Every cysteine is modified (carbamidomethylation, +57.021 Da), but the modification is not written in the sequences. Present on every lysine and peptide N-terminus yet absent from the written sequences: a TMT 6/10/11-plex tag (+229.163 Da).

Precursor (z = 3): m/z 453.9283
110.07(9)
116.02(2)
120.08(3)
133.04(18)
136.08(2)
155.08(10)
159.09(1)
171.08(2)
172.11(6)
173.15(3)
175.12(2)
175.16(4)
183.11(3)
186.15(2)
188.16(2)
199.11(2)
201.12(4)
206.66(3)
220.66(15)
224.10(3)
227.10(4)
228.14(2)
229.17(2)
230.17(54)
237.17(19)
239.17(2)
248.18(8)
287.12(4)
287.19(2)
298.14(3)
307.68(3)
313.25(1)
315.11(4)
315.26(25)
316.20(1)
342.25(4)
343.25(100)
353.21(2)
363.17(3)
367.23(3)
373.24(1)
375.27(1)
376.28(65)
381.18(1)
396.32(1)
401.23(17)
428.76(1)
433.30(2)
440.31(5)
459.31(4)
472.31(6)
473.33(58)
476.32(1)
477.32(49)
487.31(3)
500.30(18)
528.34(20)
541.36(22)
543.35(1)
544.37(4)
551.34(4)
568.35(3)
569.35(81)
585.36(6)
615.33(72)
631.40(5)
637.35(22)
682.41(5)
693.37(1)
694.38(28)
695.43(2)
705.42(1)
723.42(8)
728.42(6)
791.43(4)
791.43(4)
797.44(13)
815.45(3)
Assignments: y1+ at 376.28, y2+ at 477.32, y2++ at 239.17, y3+ at 637.35, y4+ at 694.38, y5+ at 791.43, b1+ at 343.25, b2+ at 440.31, b3+ at 569.35, b5+ at 723.42, y2-H2O+ at 459.31, b3-H2O+ at 551.34, b5-H2O+ at 705.42, a1+ at 315.26, a3+ at 541.36, a5+ at 695.43, internal PG at 155.08, internal PE-CO at 199.11, internal PE at 227.10, internal PGC at 315.11, internal PEPG at 381.18, immonium C(cam) at 133.04, cleaved tag at 230.17
Ranking: {"IPEPGCTK": "99%"}
Precursor mass error: -0.2 ppm
Cleavages seen: 7 of 7
Taxon: Homo sapiens
Neutral mass: 1358.763 Da

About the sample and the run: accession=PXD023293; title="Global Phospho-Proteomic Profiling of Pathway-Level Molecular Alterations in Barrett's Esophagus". The sample under study is from Homo sapiens. Recorded for this sample: material: esophageal biopsy; multiplexed: Barrett's esophagus, paired adjacent normal and non-Barrett's control biopsies. Digestion enzyme: trypsin. Spectra from Q Exactive HF-X. Peaks come from MaxQuant's processed lists, in which most multiply charged fragments are given as 1+.